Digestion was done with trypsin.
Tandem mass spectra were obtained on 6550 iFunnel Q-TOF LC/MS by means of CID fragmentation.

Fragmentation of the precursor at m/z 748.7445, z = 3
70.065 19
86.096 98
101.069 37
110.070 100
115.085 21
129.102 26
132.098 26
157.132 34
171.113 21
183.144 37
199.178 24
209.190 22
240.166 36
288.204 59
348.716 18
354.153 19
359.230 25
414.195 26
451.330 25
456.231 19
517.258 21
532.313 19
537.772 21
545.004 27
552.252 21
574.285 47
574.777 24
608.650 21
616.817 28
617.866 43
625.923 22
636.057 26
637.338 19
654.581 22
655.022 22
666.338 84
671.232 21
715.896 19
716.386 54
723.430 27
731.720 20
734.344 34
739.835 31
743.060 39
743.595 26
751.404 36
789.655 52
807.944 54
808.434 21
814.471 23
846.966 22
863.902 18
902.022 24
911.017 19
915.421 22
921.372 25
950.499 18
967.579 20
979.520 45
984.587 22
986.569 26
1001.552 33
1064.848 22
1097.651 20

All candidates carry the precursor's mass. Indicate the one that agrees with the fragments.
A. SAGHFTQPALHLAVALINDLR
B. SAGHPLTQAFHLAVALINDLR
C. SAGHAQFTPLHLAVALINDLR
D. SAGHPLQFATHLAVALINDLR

Pick C, SAGHAQFTPLHLAVALINDLR.

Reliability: near certain
Peak annotations: 70.07 -> Imm-P, 86.10 -> Imm-L/I, 110.07 -> Imm-H, 288.20 -> y2, 552.25 -> b6, 574.29 -> b11^2, 617.87 -> y11^2, 666.34 -> b13^2, 743.06 -> precursor-NH3^3, 751.40 -> b15^2, 807.94 -> b16^2, 814.47 -> y7, 902.02 -> y16-H2O^2, 911.02 -> y16^2, 984.59 -> y9, 1097.65 -> y10